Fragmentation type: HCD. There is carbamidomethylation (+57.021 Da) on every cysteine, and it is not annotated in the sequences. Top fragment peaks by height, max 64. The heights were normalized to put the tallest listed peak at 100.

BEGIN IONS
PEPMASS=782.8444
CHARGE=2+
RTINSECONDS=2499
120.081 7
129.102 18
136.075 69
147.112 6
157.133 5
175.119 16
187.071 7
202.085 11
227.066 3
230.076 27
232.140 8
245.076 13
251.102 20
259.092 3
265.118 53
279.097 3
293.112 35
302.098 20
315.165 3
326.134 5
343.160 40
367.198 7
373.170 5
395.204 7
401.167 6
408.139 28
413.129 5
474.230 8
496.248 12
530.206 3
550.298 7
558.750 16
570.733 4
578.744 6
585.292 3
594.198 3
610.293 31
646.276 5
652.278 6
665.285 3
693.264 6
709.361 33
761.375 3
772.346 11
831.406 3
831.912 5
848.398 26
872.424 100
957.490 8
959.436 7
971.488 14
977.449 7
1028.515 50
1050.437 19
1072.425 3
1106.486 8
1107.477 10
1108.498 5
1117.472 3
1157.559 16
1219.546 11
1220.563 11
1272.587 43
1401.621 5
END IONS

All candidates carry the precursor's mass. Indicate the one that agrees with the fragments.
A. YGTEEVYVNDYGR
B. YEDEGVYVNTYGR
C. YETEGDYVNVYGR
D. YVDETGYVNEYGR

B = YEDEGVYVNTYGR. The b and y ions that match come to 4 for A, 16 for B, 6 for C and 5 for D.

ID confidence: probable
Assignments:
y7+	872.424
immonium Y	136.075
a2+	265.118
y9+	1028.515
y11+	1272.587
b2+	293.112
y6+	709.361
y5+	610.293
b3+	408.139
int DEG	302.098
y1+	175.119
y10+	1157.559
y8+	971.488
int ED	245.076
y4+	496.248
y2+	232.140
int EG	187.071
y3+	395.204
int DEGV	401.167
b6+	693.264
y12+	1401.621
b5+	594.198
int VNT	315.165
int ED-H2O	227.066
Probable second peptide in the scan: NDILEEPVDSDSTK (2+, m/z 781.36): y1+ 147.112, b2+ 230.076, b3+ 343.160, y6+ 652.278, y8+ 848.398, y10+ 1106.486